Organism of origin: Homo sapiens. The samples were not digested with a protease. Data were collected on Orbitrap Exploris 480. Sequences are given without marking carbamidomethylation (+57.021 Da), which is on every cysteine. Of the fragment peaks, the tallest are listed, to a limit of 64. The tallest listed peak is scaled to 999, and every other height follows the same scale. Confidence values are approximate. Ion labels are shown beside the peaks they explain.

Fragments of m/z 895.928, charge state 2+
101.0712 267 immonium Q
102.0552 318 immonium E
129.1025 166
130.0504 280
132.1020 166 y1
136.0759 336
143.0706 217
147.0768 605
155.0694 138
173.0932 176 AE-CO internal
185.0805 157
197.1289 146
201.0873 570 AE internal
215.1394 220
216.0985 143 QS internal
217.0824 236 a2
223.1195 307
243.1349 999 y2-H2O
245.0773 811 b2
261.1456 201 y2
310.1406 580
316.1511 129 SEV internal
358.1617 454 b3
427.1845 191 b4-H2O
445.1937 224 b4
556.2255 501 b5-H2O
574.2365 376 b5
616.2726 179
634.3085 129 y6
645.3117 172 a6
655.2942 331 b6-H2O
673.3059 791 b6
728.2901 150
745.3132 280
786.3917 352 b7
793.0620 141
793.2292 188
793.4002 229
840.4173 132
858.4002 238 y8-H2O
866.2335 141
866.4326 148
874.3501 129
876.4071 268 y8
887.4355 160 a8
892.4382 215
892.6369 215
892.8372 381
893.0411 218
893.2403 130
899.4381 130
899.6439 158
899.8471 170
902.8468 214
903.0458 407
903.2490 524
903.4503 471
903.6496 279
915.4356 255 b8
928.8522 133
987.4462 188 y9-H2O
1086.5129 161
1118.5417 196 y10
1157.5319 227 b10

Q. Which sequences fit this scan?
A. DELSEVLENQSSQAEL
Conf.: highly likely